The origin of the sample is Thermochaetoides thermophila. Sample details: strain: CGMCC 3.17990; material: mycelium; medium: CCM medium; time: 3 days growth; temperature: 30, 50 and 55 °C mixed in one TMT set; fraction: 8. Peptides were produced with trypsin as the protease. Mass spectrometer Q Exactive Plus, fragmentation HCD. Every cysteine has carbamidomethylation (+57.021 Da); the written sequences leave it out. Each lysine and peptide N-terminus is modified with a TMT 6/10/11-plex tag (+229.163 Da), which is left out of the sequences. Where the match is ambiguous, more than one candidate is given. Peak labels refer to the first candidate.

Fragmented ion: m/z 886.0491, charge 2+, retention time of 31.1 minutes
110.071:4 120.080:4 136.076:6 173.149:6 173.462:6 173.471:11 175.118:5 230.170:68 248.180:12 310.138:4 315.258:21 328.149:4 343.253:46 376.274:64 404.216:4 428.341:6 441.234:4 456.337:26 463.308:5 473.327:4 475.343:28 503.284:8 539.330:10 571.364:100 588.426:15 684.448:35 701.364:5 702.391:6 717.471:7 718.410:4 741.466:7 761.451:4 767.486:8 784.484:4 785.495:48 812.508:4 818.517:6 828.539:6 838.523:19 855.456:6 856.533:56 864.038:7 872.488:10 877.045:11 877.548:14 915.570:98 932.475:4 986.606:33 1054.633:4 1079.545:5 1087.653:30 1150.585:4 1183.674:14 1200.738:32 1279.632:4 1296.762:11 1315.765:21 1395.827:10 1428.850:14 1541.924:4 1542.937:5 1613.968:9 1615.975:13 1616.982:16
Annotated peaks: 230.170 is tag ion; 310.138 is internal PTE-H2O; 315.258 is a1; 328.149 is internal PTE; 343.253 is b1; 376.274 is y1; 428.341 is a2; 441.234 is internal PTEI; 456.337 is b2; 475.343 is y2; 571.364 is b3; 588.426 is y3; 684.448 is b4; 717.471 is y4; 767.486 is b5-H2O; 785.495 is b5; 818.517 is y5; 828.539 is a6; 838.523 is b6-H2O; 856.533 is b6; 877.045 is precursor-H2O++; 877.548 is precursor-H2O++ isotope; 915.570 is y6; 986.606 is y7; 1054.633 is b8; 1087.653 is y8; 1183.674 is b9; 1200.738 is y9; 1296.762 is b10; 1315.765 is y10; 1395.827 is b11; 1428.850 is y11
Best hit: LIDLTAPTEIVK
Confidence: high, 99%
Alternatives: n/a
Modifications: only the fixed ones
Formula: C76[13C]8H145N15[15N]2O23
Theoretical neutral mass: 1770.0908 Da
Matched intensity: 81%
Bonds covered: 11 of 11
Species: Chaetomium thermophilum
Measured neutral mass: 1770.084 Da
Residues the ladder does not order: none